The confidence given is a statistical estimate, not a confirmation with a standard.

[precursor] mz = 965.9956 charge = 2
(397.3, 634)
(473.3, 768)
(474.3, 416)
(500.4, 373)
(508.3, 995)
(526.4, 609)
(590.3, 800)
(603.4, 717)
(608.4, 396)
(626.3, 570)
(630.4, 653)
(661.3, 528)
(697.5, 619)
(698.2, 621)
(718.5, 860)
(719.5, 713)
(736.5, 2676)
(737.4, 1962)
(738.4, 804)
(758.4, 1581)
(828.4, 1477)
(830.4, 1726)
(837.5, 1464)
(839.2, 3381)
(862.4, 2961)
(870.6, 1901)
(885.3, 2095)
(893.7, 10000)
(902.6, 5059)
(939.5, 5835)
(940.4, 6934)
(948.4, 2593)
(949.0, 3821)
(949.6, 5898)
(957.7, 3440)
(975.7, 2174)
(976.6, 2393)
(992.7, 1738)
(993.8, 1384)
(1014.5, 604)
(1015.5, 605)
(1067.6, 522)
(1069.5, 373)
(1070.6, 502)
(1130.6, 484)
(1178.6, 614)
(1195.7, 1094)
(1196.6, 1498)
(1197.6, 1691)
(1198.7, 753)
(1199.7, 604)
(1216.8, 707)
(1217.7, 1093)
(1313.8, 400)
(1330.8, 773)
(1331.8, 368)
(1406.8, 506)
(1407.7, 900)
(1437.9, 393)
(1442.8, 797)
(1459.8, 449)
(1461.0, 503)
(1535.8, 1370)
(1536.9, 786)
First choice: SQKEEISDQKPIEHIK with a sodium ion in place of a proton (+21.982 Da) (unlocalised)
Estimated confidence: tentative
Neutral mass: 1929.977 Da
Ions assigned: 397.3 [y3] | 473.3 [b4] | 508.3 [y4-H2O] | 526.4 [y4] | 718.5 [y6-H2O] | 736.5 [y6] | 939.5 [b8] | 975.7 [y8-NH3] | 992.7 [y8] | 993.8 [y8 13C] | 1067.6 [b9] | 1178.6 [b10-NH3] | 1195.7 [b10]

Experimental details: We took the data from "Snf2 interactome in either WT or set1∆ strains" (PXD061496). Species: Saccharomyces cerevisiae. Sample details: material: Snf2-GFP affinity purification; extract: GFP nanobody pull-down, in-gel trypsin digest. Digestion protease: trypsin. Source instrument: Orbitrap Fusion. The fragment scans are low resolution (about ±0.5 m/z).